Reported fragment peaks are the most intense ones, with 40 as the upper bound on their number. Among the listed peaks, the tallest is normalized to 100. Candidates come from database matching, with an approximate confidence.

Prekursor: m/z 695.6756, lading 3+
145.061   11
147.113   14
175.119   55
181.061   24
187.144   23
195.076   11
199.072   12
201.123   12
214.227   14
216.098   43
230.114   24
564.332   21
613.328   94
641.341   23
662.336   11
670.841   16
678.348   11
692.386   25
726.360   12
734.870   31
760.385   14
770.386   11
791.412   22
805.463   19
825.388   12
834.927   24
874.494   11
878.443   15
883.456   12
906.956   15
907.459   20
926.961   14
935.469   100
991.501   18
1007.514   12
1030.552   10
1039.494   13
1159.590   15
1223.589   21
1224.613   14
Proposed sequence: SQGGSSIQDGEVELMVHRR, confident
Mods: none | Chemical formula: C84H141N29O31S | Calculated mass: 2084.0069 Da | Matched intensity: 57% | Backbone bonds with an ion: 9 of 18 | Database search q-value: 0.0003 | Source protein: alpha-mannosidase (DPMN_035724, A0A9D4M9P2)
Annotated peaks: 145.061: GS internal, 175.119: y1, 199.072: b2-NH3, 201.123: SI internal, 216.098: b2, 613.328: y10^2, 670.841: y11^2, 726.360: y12-NH3^2, 734.870: y12^2, 791.412: y13^2, 834.927: y14^2, 878.443: y15^2, 906.956: y16^2, 907.459: y16^2 M+1, 926.961: y17-NH3^2, 935.469: y17^2

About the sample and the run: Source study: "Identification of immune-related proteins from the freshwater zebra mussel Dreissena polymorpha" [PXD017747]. Sample organism: Dreissena polymorpha. enzyme=trypsin. Source instrument: Q Exactive HF.